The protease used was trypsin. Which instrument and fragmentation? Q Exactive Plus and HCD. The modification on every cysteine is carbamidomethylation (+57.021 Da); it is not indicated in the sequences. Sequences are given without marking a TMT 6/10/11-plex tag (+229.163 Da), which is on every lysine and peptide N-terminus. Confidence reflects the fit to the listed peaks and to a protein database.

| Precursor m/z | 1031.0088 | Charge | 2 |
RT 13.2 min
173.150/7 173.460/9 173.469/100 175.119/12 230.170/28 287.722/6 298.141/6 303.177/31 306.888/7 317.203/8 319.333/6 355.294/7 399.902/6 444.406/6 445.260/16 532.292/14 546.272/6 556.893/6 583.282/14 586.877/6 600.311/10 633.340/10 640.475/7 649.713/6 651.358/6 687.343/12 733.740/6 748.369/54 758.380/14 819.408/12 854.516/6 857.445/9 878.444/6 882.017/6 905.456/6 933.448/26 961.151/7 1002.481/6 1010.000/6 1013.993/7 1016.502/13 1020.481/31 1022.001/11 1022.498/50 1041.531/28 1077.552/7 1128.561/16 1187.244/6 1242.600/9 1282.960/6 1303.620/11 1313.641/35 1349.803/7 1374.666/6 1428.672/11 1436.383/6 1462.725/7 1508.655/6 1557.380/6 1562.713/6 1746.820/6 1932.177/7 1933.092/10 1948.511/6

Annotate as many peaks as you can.
  175.12 y1
  230.17 cleaved tag
  298.14 PAE internal
  303.18 y2
  317.20 b1
  445.26 b2
  532.29 b3
  583.28 y5-NH3
  600.31 y5
  633.34 b4
  687.34 y6
  748.37 b5
  758.38 y7
  819.41 b6
  857.45 y8
  905.46 a7
  933.45 b7
  1020.48 b8
  1022.00 precursor-H2O 2+
  1022.50 precursor-NH3 2+
  1041.53 y10
  1128.56 y11
  1242.60 y12
  1303.62 b11
  1313.64 y13
  1374.67 b12
  1428.67 y14

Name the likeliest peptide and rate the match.
SQSTDANSPSVASPAEQR - 99%

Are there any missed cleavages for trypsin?
No missed cleavages.

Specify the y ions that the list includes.
y1, y2, y5, y6, y7, y8, y10, y11, y12, y13 and y14.